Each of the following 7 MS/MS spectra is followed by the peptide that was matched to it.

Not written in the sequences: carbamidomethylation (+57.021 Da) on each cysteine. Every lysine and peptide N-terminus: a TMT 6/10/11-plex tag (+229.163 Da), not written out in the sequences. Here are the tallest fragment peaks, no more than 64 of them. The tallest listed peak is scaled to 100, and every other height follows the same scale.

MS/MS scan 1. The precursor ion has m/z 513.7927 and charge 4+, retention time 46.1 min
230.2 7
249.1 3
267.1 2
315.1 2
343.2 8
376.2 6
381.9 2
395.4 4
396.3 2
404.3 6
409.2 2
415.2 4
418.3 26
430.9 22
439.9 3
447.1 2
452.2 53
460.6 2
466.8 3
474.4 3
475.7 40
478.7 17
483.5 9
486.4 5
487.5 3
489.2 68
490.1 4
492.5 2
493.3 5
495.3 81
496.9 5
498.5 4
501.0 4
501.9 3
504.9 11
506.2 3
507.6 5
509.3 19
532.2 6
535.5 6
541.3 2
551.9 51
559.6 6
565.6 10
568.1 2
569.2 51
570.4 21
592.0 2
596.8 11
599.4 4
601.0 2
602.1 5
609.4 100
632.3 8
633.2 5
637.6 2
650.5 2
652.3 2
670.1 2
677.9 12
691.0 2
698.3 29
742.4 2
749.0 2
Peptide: IPEEHDLESQIRK
Confidence in the match: almost certain, 99%
Lower-ranked matches: none found
Peak identities: b(1) = 343.2 | y(1) = 376.2 | b(5)²⁺ = 418.3 | y(5)²⁺ = 430.9 | y(9)³⁺ = 452.2 | b(6)²⁺ = 475.7 | y(6)²⁺ = 495.3 | precursor-H2O⁴⁺ = 509.3 | a(3) = 541.3 | y(7)²⁺ = 551.9 | b(3) = 569.2 | b(8)²⁺ = 596.8 | y(8)²⁺ = 609.4 | y(9)²⁺ = 677.9 | b(4) = 698.3

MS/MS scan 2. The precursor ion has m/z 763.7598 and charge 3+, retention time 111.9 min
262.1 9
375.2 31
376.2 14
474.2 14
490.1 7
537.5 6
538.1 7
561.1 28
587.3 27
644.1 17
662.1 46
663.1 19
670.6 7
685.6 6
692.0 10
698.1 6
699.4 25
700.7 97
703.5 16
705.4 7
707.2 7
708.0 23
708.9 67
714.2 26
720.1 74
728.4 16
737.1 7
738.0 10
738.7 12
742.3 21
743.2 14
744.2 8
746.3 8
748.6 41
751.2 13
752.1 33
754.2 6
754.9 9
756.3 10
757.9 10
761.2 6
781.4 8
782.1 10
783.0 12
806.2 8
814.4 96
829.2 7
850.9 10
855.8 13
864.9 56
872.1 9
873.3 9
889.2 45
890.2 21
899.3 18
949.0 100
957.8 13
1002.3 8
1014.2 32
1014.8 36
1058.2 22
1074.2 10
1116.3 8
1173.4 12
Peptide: ILDQPYDVNLQVTSVLSR
Confidence in the match: almost certain, 99%
Lower-ranked matches: none found
Peak identities: y(2) = 262.1 | y(3) = 375.2 | y(4) = 474.2 | y(5) = 561.1 | b(9)²⁺ or y(6)-H2O = 644.1 | y(6) = 662.1 | y(6) 13C = 663.1 | b(10)-H2O²⁺ = 692.0 | b(4) = 699.4 | b(10)²⁺ = 700.7 | precursor-H2O³⁺ = 757.9 | y(7) = 761.2 | b(12)²⁺ = 814.4 | y(15)-H2O²⁺ = 850.9 | b(13)-H2O²⁺ = 855.8 | b(13)²⁺ = 864.9 | y(8) = 889.2 | y(8) 13C = 890.2 | b(14)-H2O²⁺ = 899.3 | b(15)-H2O²⁺ = 949.0 | b(15)²⁺ = 957.8 | y(9) = 1002.3 | b(16)²⁺ = 1014.8 | b(17)²⁺ = 1058.2 | b(7) = 1074.2 | y(10) = 1116.3 | b(8) = 1173.4

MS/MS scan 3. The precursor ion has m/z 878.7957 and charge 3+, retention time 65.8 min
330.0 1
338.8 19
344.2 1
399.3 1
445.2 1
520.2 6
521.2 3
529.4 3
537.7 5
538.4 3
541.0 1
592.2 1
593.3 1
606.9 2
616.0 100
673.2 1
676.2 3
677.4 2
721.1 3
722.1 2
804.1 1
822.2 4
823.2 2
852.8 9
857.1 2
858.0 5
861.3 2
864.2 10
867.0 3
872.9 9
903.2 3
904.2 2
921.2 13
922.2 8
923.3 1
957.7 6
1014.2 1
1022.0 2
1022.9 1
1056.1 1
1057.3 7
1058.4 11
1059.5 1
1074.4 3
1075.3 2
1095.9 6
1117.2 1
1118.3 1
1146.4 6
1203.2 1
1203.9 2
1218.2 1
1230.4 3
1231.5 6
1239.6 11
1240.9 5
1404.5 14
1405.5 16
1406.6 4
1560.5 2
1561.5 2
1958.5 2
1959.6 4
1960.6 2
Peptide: NTFETVPVTADGVPVSDRPFTR
Confidence in the match: almost certain, 99%
Lower-ranked matches: none found
Peak identities: y(5)²⁺ = 338.8 | y(4) = 520.2 | y(4) 13C = 521.2 | y(9)²⁺ = 537.7 | y(11)-H2O²⁺ = 606.9 | y(11)²⁺ = 616.0 | y(5) = 676.2 | y(5) 13C = 677.4 | b(4) = 721.1 | b(5) = 822.2 | b(5) 13C = 823.2 | y(16)²⁺ = 857.1 | y(7)-NH3 = 861.3 | precursor-H2O³⁺ = 872.9 | b(6)-H2O = 903.2 | b(6)-H2O 13C = 904.2 | b(6) = 921.2 | y(18)²⁺ = 957.7 | y(19)²⁺ = 1022.0 | y(9)-NH3 = 1057.3 | b(18)²⁺ = 1058.4 | y(9) = 1074.4 | y(9) 13C = 1075.3 | y(20)²⁺ = 1095.9 | y(21)²⁺ = 1146.4 | b(11) = 1404.5

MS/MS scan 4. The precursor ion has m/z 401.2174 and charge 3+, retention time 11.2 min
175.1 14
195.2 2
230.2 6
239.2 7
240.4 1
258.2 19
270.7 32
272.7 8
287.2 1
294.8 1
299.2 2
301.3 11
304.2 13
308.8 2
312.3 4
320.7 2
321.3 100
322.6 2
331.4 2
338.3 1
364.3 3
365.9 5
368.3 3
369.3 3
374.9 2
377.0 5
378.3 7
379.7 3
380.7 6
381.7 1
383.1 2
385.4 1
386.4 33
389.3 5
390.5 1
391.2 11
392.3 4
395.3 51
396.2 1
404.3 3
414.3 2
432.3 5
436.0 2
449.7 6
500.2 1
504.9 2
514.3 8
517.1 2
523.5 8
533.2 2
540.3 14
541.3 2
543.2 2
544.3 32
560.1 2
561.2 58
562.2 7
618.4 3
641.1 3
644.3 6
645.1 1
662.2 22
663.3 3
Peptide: TTETHVER
Confidence in the match: almost certain, 99%
Lower-ranked matches: none found
Peak identities: y(1) = 175.1 | y(4)²⁺ = 270.7 | y(2) = 304.2 | y(5)²⁺ = 321.3 | b(5)-H2O²⁺ = 391.2 | precursor-H2O³⁺ = 395.3 | a(2) = 404.3 | b(2)-H2O = 414.3 | b(2) = 432.3 | b(6)²⁺ = 449.7 | b(7)²⁺ = 514.3 | y(4) = 540.3 | y(4) 13C = 541.3 | b(3) = 561.2 | b(3) 13C = 562.2

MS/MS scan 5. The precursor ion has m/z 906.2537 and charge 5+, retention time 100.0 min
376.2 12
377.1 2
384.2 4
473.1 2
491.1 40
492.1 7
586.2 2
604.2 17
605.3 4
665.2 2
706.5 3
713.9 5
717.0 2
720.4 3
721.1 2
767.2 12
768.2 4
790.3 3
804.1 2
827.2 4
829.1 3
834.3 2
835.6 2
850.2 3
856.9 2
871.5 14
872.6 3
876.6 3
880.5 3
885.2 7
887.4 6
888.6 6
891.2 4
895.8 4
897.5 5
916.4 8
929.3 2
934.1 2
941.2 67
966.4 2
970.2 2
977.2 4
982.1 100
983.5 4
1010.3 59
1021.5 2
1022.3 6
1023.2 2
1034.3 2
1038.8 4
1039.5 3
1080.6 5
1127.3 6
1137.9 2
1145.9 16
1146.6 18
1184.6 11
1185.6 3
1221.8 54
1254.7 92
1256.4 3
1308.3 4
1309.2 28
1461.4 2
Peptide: LYYGLSEGEVAGHPAGPDPLDPTDLNGAHFDPEVYLDK
Confidence in the match: highly likely, 90%
Lower-ranked matches: none found
Peak identities: y(1) = 376.2 | y(1) 13C = 377.1 | y(4)²⁺ = 384.2 | y(2)-H2O = 473.1 | y(2) = 491.1 | y(2) 13C = 492.1 | y(3) = 604.2 | y(3) 13C = 605.3 | y(4) = 767.2 | y(4) 13C = 768.2 | b(15)²⁺ = 887.4 | y(17)²⁺ = 1080.6 | b(31)³⁺ = 1145.9 | b(21)²⁺ = 1184.6 | b(34)³⁺ = 1254.7

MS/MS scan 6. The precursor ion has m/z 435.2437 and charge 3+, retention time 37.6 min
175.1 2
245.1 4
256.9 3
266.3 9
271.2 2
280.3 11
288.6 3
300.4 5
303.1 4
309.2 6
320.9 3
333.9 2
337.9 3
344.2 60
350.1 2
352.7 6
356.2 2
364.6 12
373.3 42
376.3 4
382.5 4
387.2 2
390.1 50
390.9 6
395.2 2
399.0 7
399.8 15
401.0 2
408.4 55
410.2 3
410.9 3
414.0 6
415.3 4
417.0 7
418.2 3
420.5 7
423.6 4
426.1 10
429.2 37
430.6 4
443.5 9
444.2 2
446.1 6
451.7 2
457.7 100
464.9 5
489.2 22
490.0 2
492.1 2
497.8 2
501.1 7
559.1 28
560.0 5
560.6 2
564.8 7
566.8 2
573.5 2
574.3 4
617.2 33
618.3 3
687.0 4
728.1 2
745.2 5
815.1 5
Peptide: DTIQQVSQR
Confidence in the match: almost certain, 99%
Lower-ranked matches: none found
Peak identities: y(4)²⁺ = 245.1 | b(3)²⁺ = 280.3 | y(2) = 303.1 | b(4)²⁺ = 344.2 | y(6)-NH3²⁺ or y(6)-H2O²⁺ = 364.6 | y(6)²⁺ = 373.3 | y(3) = 390.1 | y(3) 13C = 390.9 | b(5)²⁺ = 408.4 | precursor-H2O³⁺ = 429.2 | b(2) = 446.1 | b(6)²⁺ = 457.7 | y(4) = 489.2 | y(4) 13C = 490.0 | b(7)²⁺ = 501.1 | b(3) = 559.1 | b(3) 13C = 560.0 | y(5) = 617.2 | y(5) 13C = 618.3 | y(6) = 745.2

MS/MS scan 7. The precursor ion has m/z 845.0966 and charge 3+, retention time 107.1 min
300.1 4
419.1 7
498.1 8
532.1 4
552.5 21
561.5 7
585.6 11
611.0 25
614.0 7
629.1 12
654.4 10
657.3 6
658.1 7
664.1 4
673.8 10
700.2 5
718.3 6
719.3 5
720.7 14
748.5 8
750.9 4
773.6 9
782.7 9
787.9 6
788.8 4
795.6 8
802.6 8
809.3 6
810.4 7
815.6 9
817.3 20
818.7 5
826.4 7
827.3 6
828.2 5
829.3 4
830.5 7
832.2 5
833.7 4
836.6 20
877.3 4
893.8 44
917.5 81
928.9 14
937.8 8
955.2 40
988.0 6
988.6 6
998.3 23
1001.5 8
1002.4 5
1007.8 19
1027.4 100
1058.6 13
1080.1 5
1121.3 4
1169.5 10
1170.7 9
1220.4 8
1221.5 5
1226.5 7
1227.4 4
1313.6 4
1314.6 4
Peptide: NLCSQMSAVSGPLLQWLEDR
Confidence in the match: highly likely, 90%
Lower-ranked matches: none found
Peak identities: y(3) = 419.1 | y(4) = 532.1 | y(9)²⁺ = 585.6 | b(9)²⁺ = 611.0 | y(10)²⁺ = 614.0 | b(10)²⁺ = 654.4 | y(11)²⁺ = 657.3 | b(11)-H2O²⁺ = 673.8 | y(5) = 718.3 | b(13)²⁺ = 787.9 | b(16)²⁺ = 1001.5 | b(17)²⁺ = 1058.6 | y(9) = 1169.5 | y(10) = 1226.5 | y(10) 13C = 1227.4 | y(11) = 1313.6

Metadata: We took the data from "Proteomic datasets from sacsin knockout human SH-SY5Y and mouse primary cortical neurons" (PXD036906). Source species: Mus musculus. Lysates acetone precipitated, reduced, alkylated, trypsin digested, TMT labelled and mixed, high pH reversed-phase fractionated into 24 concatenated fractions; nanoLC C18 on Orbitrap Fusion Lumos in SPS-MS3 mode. Proteins were digested with trypsin. Spectra were acquired by CID fragmentation. Fragment tolerance: 0.5 m/z.